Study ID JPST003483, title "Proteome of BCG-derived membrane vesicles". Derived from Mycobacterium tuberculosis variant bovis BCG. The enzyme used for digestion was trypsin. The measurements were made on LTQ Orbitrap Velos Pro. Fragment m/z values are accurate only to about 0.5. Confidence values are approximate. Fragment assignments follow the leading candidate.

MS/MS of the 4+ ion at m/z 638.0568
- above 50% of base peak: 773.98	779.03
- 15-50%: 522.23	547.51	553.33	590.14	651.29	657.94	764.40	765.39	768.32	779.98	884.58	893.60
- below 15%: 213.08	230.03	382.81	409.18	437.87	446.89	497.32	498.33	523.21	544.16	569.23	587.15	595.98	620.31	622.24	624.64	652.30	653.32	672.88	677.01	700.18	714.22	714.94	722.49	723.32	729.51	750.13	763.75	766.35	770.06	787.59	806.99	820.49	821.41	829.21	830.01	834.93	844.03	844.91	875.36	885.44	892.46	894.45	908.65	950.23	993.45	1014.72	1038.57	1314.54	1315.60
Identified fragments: 409.18 = y3 | 522.23 = y4 | 651.29 = y5 | 764.40 = y6 | 382.81 = y6 2+ | 892.46 = y7 | 446.89 = y7 2+ | 993.45 = y8 | 497.32 = y8 2+ | 700.18 = y11 2+ | 213.08 = b2 | 1314.54 = b11 | 657.94 = b11 2+ | 714.22 = b12 2+ | 779.03 = b13 2+ | 829.21 = b14 2+ | 893.60 = b15 2+ | 950.23 = b16 2+ | 1014.72 = b17 2+ | 875.36 = y7-NH3 | 773.98 = y19-H2O 3+ | 768.32 = b7-H2O | 820.49 = b14-H2O 2+ | 884.58 = b15-H2O 2+ | 523.21 = y4 13C | 652.30 = y5 13C | 765.39 = y6 13C | 1315.60 = b11 13C
Match: IVADEEEHIDYLETQLELM(+15.99)DK, probability 99%
Chemical formula: C110H173N25O42S | Calculated mass: 2548.1891 Da | Precursor error: +3.5 ppm | Explained intensity: 67% | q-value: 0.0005 | Species: Mycobacterium tuberculosis | Neutral mass: 2548.198 Da